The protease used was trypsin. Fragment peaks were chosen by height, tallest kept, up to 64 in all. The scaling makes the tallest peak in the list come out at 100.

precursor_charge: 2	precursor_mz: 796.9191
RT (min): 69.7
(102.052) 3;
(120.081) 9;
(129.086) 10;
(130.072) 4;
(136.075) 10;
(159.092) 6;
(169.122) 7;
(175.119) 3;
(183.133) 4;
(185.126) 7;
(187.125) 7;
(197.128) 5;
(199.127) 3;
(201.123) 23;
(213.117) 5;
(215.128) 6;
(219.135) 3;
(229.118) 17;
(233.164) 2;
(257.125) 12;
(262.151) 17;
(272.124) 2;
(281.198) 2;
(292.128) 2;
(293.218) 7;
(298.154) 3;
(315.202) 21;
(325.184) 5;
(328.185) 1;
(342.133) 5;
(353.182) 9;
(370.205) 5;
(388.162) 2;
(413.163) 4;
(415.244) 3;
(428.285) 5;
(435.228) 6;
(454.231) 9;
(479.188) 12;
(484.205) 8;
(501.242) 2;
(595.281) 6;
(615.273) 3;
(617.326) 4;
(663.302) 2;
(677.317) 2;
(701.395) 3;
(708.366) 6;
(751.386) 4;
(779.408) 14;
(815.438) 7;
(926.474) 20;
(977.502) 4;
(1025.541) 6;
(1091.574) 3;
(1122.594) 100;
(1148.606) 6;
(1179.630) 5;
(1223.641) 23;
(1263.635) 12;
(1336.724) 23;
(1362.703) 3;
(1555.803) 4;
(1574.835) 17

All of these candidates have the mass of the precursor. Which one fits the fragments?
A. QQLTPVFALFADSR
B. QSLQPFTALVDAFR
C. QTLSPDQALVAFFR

Select A (QQLTPVFALFADSR). The b and y ion matches total 12 for A, 1 for B and 1 for C.

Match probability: 0.90
Fragment ions: y1 at 175.119; y2 at 262.151; y5 at 595.281; y6 at 708.366; y7 at 779.408; y8 at 926.474; y9 at 1025.541; y10 at 1122.594; y11 at 1223.641; y12 at 1336.724; b2 at 257.125; b3 at 370.205; b3-NH3 at 353.182; b4-NH3 at 454.231; internal PV at 197.128; imm. F at 120.081